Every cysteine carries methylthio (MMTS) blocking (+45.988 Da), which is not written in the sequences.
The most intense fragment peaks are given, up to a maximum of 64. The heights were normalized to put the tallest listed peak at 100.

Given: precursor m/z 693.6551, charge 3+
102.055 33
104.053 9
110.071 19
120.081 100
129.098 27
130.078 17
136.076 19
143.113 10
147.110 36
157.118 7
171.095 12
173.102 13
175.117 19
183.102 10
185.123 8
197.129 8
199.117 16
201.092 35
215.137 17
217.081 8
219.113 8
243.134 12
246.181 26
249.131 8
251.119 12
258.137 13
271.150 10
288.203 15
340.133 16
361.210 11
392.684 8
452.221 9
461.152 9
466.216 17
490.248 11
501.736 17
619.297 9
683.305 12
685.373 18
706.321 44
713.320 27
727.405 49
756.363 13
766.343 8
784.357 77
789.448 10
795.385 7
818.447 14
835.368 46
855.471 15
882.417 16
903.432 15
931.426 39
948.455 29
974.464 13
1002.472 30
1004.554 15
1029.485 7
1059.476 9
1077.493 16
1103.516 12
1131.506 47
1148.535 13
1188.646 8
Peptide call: EGRPSGEAFAELESEEDVK (confidence 0.99)
PTMs: none
Theoretical neutral mass: 2077.9440 Da
Explained intensity: 57%
Bonds covered: 11 of 18
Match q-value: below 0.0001
Order not fixed by the main ion series: E1-E7, V18-K19
Matched peaks: 102.06 is a1; 120.08 is F immonium; 217.08 is ES internal; 219.11 is AF internal; 243.13 is EL internal; 246.18 is y2; 361.21 is y3; 392.68 is b8^2; 461.15 is SEED internal; 466.22 is b9^2; 490.25 is y4; 501.74 is b10^2; 619.30 is y5; 706.32 is y6; 713.32 is b7; 756.36 is a8; 766.34 is b8-18; 784.36 is b8; 835.37 is y7; 903.43 is a9; 931.43 is b9; 948.46 is y8; 974.46 is a10; 1002.47 is b10; 1059.48 is y9-18; 1077.49 is y9; 1103.52 is a11; 1131.51 is b11; 1148.54 is y10

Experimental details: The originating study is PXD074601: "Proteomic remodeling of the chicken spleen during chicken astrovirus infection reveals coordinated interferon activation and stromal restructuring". Species: Gallus gallus. The protein sample was treated with trypsin for digestion. Instrument of acquisition: Q Exactive.